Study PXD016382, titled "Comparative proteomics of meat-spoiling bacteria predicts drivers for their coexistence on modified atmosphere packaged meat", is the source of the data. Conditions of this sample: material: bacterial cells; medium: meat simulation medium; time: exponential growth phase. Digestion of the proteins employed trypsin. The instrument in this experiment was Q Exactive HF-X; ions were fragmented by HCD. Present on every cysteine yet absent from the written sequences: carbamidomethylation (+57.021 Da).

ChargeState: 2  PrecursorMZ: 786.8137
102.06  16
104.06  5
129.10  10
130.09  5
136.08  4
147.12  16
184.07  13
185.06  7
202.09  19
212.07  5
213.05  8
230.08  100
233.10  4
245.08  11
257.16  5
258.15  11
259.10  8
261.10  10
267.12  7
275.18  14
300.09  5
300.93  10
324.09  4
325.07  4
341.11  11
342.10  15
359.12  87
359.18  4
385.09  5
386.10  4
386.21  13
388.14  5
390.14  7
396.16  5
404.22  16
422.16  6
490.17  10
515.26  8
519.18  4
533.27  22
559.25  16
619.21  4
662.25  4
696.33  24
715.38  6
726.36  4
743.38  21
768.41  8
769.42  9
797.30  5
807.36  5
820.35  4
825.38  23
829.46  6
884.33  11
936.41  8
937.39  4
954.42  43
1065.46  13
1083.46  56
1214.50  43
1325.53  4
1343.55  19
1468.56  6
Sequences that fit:
1) NDEMEEEYEEQK, probability 0.99
Formula: C63H93N15O30S
Precursor error: +12.4 ppm
Explained intensity: 81%
Bond coverage: 10 of 11
Protein: Cell division protein SepF (sepF, A0A1D2LWH4)
Measured neutral mass: 1571.613 Da
What each peak is: 230.08 = b2, 359.12 = b3, 1083.46 = y8, 954.42 = y7, 1214.50 = y9, 696.33 = y5, 825.38 = y6, 533.27 = y4, 1343.55 = y10, 202.09 = a2, 404.22 = y3, 102.06 = immonium E, 147.12 = y1, 342.10 = b3-NH3, 275.18 = y2, 386.21 = y3-H2O, 1065.46 = y8-H2O, 341.11 = b3-H2O, 258.15 = y2-NH3, 245.08 = int DE, 129.10 = y1-H2O, 490.17 = b4, 261.10 = int EM, 515.26 = y4-H2O, 936.41 = y7-H2O, 213.05 = b2-NH3, 259.10 = int EE, 390.14 = int EME, 422.16 = int EEY, 104.06 = immonium M, 257.16 = y2-H2O, 807.36 = y6-H2O, 130.09 = y1-NH3, 388.14 = int EEE, 212.07 = b2-H2O, 619.21 = b5, 233.10 = int EM-CO, 136.08 = immonium Y, 1325.53 = y10-H2O, 937.39 = y7-NH3, 519.18 = int EMEE